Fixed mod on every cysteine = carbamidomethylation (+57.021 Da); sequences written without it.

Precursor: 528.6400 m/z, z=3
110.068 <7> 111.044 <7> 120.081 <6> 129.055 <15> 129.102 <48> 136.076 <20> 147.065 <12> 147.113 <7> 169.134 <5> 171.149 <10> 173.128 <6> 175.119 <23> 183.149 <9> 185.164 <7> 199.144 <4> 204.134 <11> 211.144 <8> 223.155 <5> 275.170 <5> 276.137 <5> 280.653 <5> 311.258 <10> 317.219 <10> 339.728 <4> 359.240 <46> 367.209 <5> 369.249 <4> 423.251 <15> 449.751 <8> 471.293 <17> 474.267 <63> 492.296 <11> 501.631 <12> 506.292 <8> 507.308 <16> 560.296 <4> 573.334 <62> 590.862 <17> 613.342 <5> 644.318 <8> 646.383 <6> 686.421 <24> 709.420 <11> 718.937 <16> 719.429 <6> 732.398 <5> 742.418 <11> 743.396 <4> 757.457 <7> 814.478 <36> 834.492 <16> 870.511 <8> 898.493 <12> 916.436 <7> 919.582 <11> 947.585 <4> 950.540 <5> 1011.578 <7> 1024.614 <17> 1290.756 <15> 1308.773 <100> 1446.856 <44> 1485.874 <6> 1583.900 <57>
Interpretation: M[+15.9949]KQRPIGALVDALR
How sure: 0.99
Modified residues: oxidation on M1
Theoretical neutral mass: 1582.8977 Da
Mass error: +0.3 ppm
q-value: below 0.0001
Taxon: Sordaria macrospora
Precursor neutral mass: 1582.898 Da
Stretches of unproven order: P5-I6, A12-L13
Identified fragments:
  175.119 y1
  359.240 y3
  474.267 y4
  573.334 y5
  686.421 y6
  757.457 y7
  814.478 y8
  1024.614 y10
  590.862 y11++
  1308.773 y12
  718.937 y13++
  276.137 b2
  560.296 b4
  280.653 b4++
  898.493 b8
  449.751 b8++
  1011.578 b9
  506.292 b9++
  613.342 b11++
  1290.756 y12-H2O
  646.383 y12-NH3++
  834.492 b8-CH4SO
  947.585 b9-CH4SO
  507.308 prec-CH4SO+++
  1583.900 prec
  183.149 int. PI-CO
  211.144 int. PI

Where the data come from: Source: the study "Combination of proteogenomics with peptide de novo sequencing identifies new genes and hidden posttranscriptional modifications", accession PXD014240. Derived from Sordaria macrospora. The sample: strain: R19027 (wild type); genotype: wild type; genome: PRJNA391581; material: mycelium; time: 7 days; medium: BMM liquid medium; method: trypsin digestion, pH 8. The enzyme used for digestion was trypsin.